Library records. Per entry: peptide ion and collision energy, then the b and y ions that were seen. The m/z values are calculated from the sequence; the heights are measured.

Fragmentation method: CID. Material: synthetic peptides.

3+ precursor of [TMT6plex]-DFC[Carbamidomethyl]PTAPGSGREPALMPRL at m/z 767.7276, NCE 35
652.296	500	b3
797.470	500	y7
825.443	500	y16^2
893.443	500	b15^2
958.963	500	b16^2
978.993	999	y18^2

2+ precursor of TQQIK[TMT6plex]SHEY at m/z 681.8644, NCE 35
230.114	120	b2
268.111	10	y4^2
311.124	30	y2
358.172	60	b3
414.761	30	b5^2
446.740	80	y5^2
448.183	110	y3
458.277	50	b6^2
471.256	60	b4
503.282	40	y6^2
526.806	310	b7^2
535.215	190	y4
567.311	150	y7^2
591.327	999	b8^2
631.341	150	y8^2
828.514	200	b5
892.473	220	y5
915.546	140	b6
1005.557	90	y6
1052.605	60	b7
1133.615	140	y7

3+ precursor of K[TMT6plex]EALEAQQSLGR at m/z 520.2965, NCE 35
175.119	80	y1
216.632	10	y4^2
232.140	400	y2
279.676	10	b3^2
280.661	50	y5^2
336.218	170	b4^2
344.690	60	y6^2
345.224	230	y3
380.209	170	y7^2
400.739	310	b5^2
432.257	490	y4
436.258	639	b6^2
444.730	190	y8^2
487.308	130	b2
500.287	999	b7^2
501.272	350	y9^2
536.791	30	y10^2
558.345	260	b3
560.315	380	y5
564.317	929	b8^2
601.312	80	y11^2
607.833	390	b9^2
664.375	789	b10^2
671.429	270	b4
688.374	300	y6
692.885	310	b11^2
759.411	200	y7
800.472	120	b5
871.509	80	b6
888.453	90	y8
999.567	10	b7

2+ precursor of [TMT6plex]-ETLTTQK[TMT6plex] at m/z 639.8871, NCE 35
353.718	17	y4^2
359.213	723	b1
376.276	706	y1
410.260	34	y5^2
460.260	517	b2
504.334	362	y2
573.345	586	b3
605.382	672	y3
674.392	413	b4
706.430	930	y4
775.440	258	b5
819.514	500	y5
903.498	344	b6
920.561	999	y6

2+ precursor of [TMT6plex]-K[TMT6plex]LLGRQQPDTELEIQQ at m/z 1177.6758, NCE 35
587.428	90	b1
630.346	10	y5
690.448	10	b8^2
700.512	70	b2
747.961	649	b9^2
759.388	10	y6
798.485	70	b10^2
813.596	100	b3
860.436	30	y7
863.007	310	b11^2
870.618	20	b4
884.465	20	y15^2
919.549	130	b12^2
975.463	110	y8
984.070	999	b13^2
1026.719	110	b5
1040.612	460	b14^2
1072.516	50	y9
1104.641	839	b15^2
1154.777	100	b6
1282.836	240	b7
1484.734	20	y12
1494.916	330	b9
1541.755	60	y13
1595.963	10	b10
1654.839	30	y14
1725.006	30	b11
1767.924	50	y15
1838.090	10	b12
1967.133	40	b13

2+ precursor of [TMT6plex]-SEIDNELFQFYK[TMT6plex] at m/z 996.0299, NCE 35
317.202	50	b1
376.276	190	y1
446.245	270	b2
539.339	290	y2
559.329	140	b3
602.334	20	y7^2
674.356	999	b4
686.407	360	y3
788.399	160	b5
814.466	260	y4
917.441	519	b6
961.534	370	y5
1030.525	380	b7
1074.619	340	y6
1177.594	290	b8
1203.661	110	y7
1305.652	260	b9
1317.704	789	y8
1432.731	200	y9
1452.721	160	b10
1545.815	110	y10
1615.784	110	b11
1674.858	50	y11